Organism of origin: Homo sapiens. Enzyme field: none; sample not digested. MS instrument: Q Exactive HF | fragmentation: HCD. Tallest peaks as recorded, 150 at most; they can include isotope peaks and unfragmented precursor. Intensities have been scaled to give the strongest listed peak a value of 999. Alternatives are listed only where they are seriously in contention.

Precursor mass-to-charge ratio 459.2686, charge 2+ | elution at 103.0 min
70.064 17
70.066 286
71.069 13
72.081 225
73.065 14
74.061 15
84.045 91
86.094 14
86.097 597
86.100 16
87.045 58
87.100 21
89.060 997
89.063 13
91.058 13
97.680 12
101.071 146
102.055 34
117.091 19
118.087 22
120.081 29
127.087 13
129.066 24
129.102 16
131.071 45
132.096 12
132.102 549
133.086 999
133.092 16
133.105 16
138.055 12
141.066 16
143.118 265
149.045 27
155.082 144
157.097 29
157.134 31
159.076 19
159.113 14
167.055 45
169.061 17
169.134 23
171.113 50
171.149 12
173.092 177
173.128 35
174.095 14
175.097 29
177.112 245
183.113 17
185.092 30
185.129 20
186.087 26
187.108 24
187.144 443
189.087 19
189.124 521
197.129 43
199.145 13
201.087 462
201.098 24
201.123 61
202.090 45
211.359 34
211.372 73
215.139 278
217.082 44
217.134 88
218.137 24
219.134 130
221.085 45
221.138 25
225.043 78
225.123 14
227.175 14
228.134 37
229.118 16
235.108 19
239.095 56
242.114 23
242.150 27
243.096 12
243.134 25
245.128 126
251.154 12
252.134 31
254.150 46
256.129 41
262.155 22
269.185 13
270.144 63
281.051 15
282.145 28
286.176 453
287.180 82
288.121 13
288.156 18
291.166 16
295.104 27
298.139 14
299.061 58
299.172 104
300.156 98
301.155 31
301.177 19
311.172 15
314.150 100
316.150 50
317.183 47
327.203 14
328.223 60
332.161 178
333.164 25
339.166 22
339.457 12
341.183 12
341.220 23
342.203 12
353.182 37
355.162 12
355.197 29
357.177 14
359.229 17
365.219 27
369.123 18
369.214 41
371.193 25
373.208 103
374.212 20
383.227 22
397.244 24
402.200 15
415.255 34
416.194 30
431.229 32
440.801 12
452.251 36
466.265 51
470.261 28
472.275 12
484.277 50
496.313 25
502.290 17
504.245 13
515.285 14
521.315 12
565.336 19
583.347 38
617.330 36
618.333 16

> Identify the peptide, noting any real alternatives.
TLLSSVQGL (99%)

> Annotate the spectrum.
72.081  immonium V
74.061  a1
84.045  immonium Q-NH3
86.097  immonium L/I
87.100  immonium L/I iso1
101.071  immonium Q
132.102  y1
133.105  y1 iso1
171.113  y2-H2O
187.144  a2
189.124  y2
197.129  b2-H2O
215.139  b2
270.144  LSS-H2O internal
288.156  LSS internal
299.172  y3-H2O
300.156  y3-NH3
317.183  y3
328.223  b3
397.244  b4-H2O
402.200  SSVQ internal
415.255  b4
484.277  b5-H2O
502.290  b5
583.347  b6-H2O

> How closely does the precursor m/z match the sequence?
Since the calculated m/z is 459.2687, the error works out to -0.3 ppm.

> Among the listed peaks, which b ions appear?
b2, b3, b4 and b5.